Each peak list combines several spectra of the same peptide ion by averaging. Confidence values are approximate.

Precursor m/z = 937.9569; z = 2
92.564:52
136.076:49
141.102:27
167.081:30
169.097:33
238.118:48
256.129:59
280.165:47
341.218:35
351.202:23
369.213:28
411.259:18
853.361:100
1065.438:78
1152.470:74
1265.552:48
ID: APSLLQLSPDWTSNSCR
Reliability: 0.90
Elemental formula: C80H127N23O27S | Backbone bonds with an ion: 7 of 16 | Order taken from the database: A1-P2, L5-Q6, P9-D10, W11-R17
Identified fragments:
92.564:52 = unassigned
136.076:49 = unassigned
141.102:27 = a2
167.081:30 = unassigned
169.097:33 = b2
238.118:48 = b3-H2O
256.129:59 = b3
280.165:47 = unassigned
341.218:35 = a4
351.202:23 = b4-H2O
369.213:28 = b4
411.259:18 = int PSLL
853.361:100 = y7
1065.438:78 = y9
1152.470:74 = y10
1265.552:48 = y11

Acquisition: The specimen is from Escherichia coli. MS/MS fragmentation: HCD.